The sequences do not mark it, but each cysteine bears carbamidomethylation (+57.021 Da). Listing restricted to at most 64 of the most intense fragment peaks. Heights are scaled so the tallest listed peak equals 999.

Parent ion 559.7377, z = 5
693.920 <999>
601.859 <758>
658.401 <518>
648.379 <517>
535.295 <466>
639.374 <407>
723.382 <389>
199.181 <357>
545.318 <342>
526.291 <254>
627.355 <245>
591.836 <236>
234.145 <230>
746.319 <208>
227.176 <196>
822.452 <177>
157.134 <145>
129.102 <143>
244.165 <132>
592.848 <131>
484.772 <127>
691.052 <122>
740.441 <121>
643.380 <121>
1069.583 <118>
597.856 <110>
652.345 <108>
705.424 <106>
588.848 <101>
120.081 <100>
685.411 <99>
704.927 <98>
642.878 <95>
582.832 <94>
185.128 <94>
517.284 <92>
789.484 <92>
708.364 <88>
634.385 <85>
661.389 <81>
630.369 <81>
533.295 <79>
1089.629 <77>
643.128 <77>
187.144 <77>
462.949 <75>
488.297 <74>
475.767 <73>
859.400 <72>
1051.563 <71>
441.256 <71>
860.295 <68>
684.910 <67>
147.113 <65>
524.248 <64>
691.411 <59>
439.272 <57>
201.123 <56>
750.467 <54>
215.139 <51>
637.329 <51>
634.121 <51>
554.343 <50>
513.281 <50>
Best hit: LLPKARPMSLSTIAILNSVKKAVESK
Match confidence: 0.99
Formula: C125H224N34O35S
Calculated monoisotopic mass: 2793.6514 Da
Explained intensity: 61%
Backbone bonds with an ion: 14 of 25
Interpreted peaks:
mz,ion
129.102,y1-H2O
147.113,y1
157.134,int. IA-CO
185.128,int. IA
187.144,int. TI-CO
199.181,a2
201.123,int. SL
215.139,int. TI
227.176,b2
234.145,y2
439.272,y12(3+)
462.949,y13(3+)
488.297,y9(2+)
533.295,y5
545.318,y10(2+)
554.343,b10(2+)
588.848,b11-H2O(2+)
597.856,b11(2+)
601.859,y11(2+)
639.374,b12-H2O(2+)
643.380,y6-H2O
648.379,b12(2+)
658.401,y12(2+)
661.389,y6
684.910,y13-H2O(2+)
685.411,y13-NH3(2+)
693.920,y13(2+)
704.927,b13(2+)
705.424,b13(2+)+i
740.441,b14(2+)
750.467,y14(2+)
789.484,y7
1089.629,y10

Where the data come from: Source organism: Homo sapiens. The protein sample was treated with trypsin for digestion. The fragments were produced by HCD.